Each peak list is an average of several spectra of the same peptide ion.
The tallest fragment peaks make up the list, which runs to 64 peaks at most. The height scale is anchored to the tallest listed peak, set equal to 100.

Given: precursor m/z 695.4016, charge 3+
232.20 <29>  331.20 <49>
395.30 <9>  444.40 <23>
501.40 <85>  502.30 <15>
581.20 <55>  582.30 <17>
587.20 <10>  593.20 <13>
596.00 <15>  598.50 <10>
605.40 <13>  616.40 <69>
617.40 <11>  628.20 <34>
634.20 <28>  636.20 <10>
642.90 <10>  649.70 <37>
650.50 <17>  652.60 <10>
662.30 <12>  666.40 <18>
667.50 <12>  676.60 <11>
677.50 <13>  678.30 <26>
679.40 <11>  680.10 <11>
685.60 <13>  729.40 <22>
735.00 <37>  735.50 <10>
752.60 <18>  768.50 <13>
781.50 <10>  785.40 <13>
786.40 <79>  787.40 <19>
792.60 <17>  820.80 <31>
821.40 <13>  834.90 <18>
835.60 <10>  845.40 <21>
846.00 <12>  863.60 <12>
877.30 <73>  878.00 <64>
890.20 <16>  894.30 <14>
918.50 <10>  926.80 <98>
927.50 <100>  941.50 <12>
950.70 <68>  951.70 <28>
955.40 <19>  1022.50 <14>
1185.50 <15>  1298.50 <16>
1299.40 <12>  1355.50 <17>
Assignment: ALPLWLSLQYLGLDGIVGR
Chance of being right: 99%
Close rivals: none
Modified residues: none
Bonds covered: 14 of 18
Ions assigned: 232.20 -> y2, 331.20 -> y3, 444.40 -> y4, 501.40 -> y5, 616.40 -> y6, 729.40 -> y7, 786.40 -> y8, 596.00 -> y11++, 652.60 -> y12++, 752.60 -> y14++, 845.40 -> y15++, 950.70 -> y17++, 395.30 -> b4, 581.20 -> b5, 781.50 -> b7, 1022.50 -> b9, 1185.50 -> b10, 649.70 -> b11++, 678.30 -> b12++, 735.00 -> b13++, 792.60 -> b14++, 820.80 -> b15++, 877.30 -> b16++, 927.50 -> b17++, 768.50 -> y8-H2O, 502.30 -> y5 M+1, 582.30 -> b5 M+1, 617.40 -> y6 M+1, 787.40 -> y8 M+1

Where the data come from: Sample origin: Rattus norvegicus. Acquired with CID fragmentation. The fragment scans are low resolution (about ±0.5 m/z).